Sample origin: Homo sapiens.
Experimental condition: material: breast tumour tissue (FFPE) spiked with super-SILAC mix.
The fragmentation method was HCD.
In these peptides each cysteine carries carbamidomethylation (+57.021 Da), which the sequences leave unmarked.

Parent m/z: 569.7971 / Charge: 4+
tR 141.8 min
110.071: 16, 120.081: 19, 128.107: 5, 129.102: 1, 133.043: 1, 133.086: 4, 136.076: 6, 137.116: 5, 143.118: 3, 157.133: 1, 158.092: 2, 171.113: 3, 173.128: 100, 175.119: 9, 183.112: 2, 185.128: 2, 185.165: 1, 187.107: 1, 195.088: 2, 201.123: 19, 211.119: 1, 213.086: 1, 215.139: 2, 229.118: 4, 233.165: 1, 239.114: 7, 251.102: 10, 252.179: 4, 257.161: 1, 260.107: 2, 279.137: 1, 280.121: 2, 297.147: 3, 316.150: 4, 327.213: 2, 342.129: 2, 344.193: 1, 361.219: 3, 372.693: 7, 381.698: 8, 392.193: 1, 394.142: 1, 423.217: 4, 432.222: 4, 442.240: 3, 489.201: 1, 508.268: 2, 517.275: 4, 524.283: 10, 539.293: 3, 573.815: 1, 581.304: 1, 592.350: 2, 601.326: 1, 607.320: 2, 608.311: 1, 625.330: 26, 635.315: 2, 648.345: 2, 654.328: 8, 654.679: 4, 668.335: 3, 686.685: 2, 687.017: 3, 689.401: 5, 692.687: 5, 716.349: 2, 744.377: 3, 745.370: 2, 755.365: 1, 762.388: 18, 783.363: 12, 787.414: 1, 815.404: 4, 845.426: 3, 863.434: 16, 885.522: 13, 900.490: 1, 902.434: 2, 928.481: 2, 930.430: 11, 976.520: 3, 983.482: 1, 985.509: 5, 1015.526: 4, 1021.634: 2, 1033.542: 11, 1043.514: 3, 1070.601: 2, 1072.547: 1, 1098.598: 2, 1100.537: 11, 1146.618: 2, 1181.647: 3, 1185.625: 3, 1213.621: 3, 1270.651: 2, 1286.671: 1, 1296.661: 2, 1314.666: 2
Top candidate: SLDGLRPDEFLGLTHTYSVR (confidence 0.99)
Modifications: none
Calculated monoisotopic mass: 2275.1597 Da
Precursor error: -0.2 ppm
Share of listed intensity explained: 68%
Backbone bonds with an ion: 13 of 19
From protein: Transmembrane 9 superfamily member 1 (TM9SF1, O15321)
Organism: Homo sapiens
Neutral mass: 2275.159 Da
Fragment matches: 110.071 is Imm-H, 120.081 is Imm-F, 136.076 is Imm-Y, 143.118 is int. GL-CO, 158.092 is y1-NH3, 171.113 is int. GL, 173.128 is a2, 175.119 is y1, 183.112 is b2-H2O, 187.107 is int. SV, 201.123 is b2, 211.119 is int. TH-CO, 213.086 is int. PD, 215.139 is int. LT, 229.118 is int. LD, 239.114 is int. TH, 251.102 is int. YS, 257.161 is y2-NH3, 316.150 is b3, 327.213 is int. GLR, 342.129 is int. PDE, 344.193 is y3-NH3, 361.219 is y3, 372.693 is y6-H2O²⁺, 381.698 is y6²⁺, 423.217 is y7-H2O²⁺, 432.222 is y7²⁺, 442.240 is int. DGLR, 489.201 is int. PDEF, 508.268 is y9-H2O²⁺, 517.275 is y9²⁺, 524.283 is y4, 573.815 is y10²⁺, 607.320 is y5-H2O, 625.330 is y5, 668.335 is b18³⁺, 692.687 is y18³⁺, 744.377 is y6-H2O, 762.388 is y6, 845.426 is y7-H2O, 863.434 is y7, 976.520 is y8, 983.482 is b9, 1015.526 is y9-H2O, 1033.542 is y9, 1146.618 is y10